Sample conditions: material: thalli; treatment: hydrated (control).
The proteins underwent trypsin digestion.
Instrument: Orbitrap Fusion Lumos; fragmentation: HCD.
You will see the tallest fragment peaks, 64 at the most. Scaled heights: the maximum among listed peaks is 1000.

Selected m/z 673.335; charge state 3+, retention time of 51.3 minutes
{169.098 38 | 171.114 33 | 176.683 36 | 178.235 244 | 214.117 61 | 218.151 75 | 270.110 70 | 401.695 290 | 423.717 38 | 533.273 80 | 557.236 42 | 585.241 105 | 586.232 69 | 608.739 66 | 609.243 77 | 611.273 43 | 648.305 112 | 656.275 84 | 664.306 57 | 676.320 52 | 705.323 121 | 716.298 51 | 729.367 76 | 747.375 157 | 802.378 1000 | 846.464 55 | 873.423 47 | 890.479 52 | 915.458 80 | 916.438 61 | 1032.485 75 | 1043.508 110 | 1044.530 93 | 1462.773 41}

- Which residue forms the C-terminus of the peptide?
  Lysine, written K.

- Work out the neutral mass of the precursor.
  2016.983 Da, where the mass equals 3 times (m/z − 1.00728).

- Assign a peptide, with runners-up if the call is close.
    AAAFESAVVEGALPGDWEAK (almost certain)

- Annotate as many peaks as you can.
  y7 802.38, y7++ 401.70, b8 747.38, y6 705.32, b7 648.31, y10 1043.51, int PGDWEA 656.28, y4 533.27, y8 915.46, b8-H2O 729.37, y2 218.15, b11 1032.49, int PGD 270.11, b3 214.12, int AV 171.11

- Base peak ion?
  m/z 802.378: y7, the last 7 residues (PGDWEAK), charge 1+.

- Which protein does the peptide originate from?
  Uncharacterized protein (I4F81_011076, A0ACC3CEI0, Pyropia yezoensis), residues 393 to 412.

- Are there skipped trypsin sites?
  No site was missed.